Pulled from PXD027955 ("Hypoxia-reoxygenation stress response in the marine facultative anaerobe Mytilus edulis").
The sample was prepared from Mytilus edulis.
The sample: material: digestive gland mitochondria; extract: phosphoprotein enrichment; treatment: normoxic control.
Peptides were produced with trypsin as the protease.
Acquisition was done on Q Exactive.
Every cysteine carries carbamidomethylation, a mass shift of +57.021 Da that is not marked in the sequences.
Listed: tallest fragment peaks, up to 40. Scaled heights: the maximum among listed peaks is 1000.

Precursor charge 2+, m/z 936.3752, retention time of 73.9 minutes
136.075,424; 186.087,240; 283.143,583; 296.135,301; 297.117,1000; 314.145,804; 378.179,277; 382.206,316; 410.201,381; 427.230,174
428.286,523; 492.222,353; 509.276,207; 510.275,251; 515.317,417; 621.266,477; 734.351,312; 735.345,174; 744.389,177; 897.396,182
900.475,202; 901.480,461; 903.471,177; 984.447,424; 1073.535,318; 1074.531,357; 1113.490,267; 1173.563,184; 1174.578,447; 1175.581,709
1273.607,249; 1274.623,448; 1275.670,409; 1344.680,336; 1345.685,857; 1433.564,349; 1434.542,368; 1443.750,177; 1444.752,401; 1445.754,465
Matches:
1) YFQCCESYIENCAK, 99%
Formula: C79H114N20O27S3
Monoisotopic mass: 1870.7324 Da
Error: +1.8 ppm
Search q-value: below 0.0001
Neutral mass: 1870.736 Da
Order not fixed by the main ion series: Y1-Q3, S7-Y8, C12-K14
Annotated peaks:
* 283.143 = a2
* 621.266 = y5
* 136.075 = immonium Y
* 984.447 = y8
* 492.222 = y4
* 1433.564 = y11
* 734.351 = y6
* 378.179 = y3
* 1113.490 = y9
Probably co-isolated: QGQIVAVTGDGVNDSPALK, 2+, precursor 934.99. Ions: b2 186.087, b3 314.145, b4 427.230, y4 428.286, y5 515.317, y7 744.389, y9 900.475